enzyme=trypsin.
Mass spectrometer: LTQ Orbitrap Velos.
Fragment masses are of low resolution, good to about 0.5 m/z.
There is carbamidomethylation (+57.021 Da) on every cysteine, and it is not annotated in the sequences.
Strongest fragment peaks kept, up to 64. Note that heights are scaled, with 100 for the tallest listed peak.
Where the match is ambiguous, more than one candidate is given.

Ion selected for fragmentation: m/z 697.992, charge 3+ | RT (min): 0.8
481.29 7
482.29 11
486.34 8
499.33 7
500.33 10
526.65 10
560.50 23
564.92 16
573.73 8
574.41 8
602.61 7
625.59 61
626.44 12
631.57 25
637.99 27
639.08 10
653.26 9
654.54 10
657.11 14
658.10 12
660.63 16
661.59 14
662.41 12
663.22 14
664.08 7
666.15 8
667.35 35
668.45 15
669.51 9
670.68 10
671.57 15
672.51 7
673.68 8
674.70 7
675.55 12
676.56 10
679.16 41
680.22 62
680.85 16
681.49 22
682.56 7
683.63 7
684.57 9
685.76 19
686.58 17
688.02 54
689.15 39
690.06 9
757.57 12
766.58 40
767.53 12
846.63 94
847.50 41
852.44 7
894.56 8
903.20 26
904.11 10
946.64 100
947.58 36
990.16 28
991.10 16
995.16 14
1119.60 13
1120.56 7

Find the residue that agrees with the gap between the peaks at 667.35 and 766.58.
The two peaks differ by 99.23; this matches valine (V), residue mass 99.07.

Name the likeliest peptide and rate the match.
LSSLCEQGAHDQVYETVR
Estimated confidence: very high

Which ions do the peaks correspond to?
y14(3+) or y9-H2O(2+) (564.92); y15(3+) (602.61); y11(2+) (637.99); y5 (667.35); y5 iso1 (668.45); y6 (766.58); y6 iso1 (767.53); y14(2+) (846.63); y7 (894.56); y15(2+) (903.20); y16(2+) or b9 (946.64); y17(2+) (990.16)